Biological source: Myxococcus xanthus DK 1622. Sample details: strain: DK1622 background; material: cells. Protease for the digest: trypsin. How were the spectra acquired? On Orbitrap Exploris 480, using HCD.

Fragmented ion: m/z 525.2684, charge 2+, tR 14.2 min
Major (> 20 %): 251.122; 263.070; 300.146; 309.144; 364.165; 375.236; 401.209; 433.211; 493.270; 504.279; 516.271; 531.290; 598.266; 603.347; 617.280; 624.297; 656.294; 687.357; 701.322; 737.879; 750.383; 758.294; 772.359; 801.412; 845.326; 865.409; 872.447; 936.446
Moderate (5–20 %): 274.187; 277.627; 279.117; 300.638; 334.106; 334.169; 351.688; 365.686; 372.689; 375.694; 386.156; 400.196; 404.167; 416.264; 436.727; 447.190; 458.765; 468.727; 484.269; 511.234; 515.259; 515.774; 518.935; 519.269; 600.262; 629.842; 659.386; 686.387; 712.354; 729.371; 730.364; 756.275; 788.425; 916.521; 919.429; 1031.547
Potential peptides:
#1 LADM[Oxidation]VETVR (very strong)
Calculated monoisotopic mass: 1048.5223 Da
Precursor mass error: -0.0 ppm
Share of listed intensity explained: 42%
Cleavages seen: 7 of 8
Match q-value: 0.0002
Taxon: Myxococcus xanthus
Stretches of unproven order: V8-R9
Matched peaks:
  274.187 y2
  334.106 internal ADM[Oxidation]
  375.236 y3
  375.694 y6^2
  401.209 y7-CH4SO^2
  433.211 y7^2
  436.727 y8-CH4SO^2
  447.190 b4
  468.727 y8^2
  493.270 p-CH4SO^2
  504.279 y4
  603.347 y5
  686.387 y6-CH4SO
  712.354 b7-CH4SO
  750.383 y6
  801.412 y7-CH4SO
  865.409 y7
  872.447 y8-CH4SO
  936.446 y8
Probably mixed in: EHHVNLSC[Carbamidomethyl]SFC[Carbamidomethyl]GK, charge 3, m/z 525.57; its peaks: y3 364.165, b3 404.167, y4 511.234, y5 598.266, b5 617.280, b6 730.364, y6 758.294, y7 845.326